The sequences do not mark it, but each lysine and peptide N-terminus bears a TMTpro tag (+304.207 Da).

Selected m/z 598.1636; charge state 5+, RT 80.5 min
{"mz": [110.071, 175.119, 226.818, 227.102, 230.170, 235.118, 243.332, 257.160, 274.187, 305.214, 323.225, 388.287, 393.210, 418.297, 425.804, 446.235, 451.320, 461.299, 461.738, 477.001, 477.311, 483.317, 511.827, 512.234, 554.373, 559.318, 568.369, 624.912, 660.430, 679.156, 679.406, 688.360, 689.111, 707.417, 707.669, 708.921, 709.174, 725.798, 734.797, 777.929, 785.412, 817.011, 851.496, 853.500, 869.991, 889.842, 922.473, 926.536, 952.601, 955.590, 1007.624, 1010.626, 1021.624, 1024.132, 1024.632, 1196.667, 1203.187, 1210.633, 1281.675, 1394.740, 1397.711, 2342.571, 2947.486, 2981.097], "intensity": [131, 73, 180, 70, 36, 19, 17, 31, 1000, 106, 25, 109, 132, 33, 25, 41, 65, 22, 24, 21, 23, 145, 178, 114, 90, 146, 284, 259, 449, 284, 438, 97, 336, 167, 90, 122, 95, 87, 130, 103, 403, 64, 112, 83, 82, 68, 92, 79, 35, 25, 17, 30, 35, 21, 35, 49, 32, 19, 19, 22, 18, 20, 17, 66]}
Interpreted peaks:
| m/z | ion |
|---|---|
| 175.12 | y1 +R |
| 274.19 | y2 +V |
| 446.24 | y4 +GD |
| 559.32 | y5 +I |
| 688.36 | y6 +E |
| 785.41 | y7 +P |
| 393.21 | y7²⁺ |
| 922.47 | y8 +H |
| 461.74 | y8²⁺ |
| 777.93 | y11²⁺ +AEK |
| 869.99 | y13²⁺ +AI |
| 926.54 | y14²⁺ +L |
| 418.30 | b1 +L |
| 425.80 | b2²⁺ +K |
| 483.32 | b3²⁺ +D |
| 511.83 | b4²⁺ +G |
| 568.37 | b5²⁺ +L |
| 624.91 | b6²⁺ +L |
| 660.43 | b7²⁺ +A |
| 817.01 | b10²⁺ +IAE |
| 689.11 | b11³⁺ +K |
| 734.80 | b12³⁺ +H |
| 257.16 | y2-NH3 |
| 227.10 | PE internal |
| 235.12 | HP internal |
| 512.23 | PEIGD internal |
| 110.07 | immonium H |
| 305.21 | intact tag |
Best match: LKDGLLAIAEKHPEIGDVR, almost certain
Modified residues: only the fixed ones | Elemental formula: C116[13C]21H231N29[15N]6O37 | Monoisotopic mass: 2985.7797 Da | Mass error: +0.6 ppm | Explained intensity: 64% | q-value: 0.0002

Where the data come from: Digestion of the proteins employed trypsin. Which instrument? Orbitrap Fusion Lumos.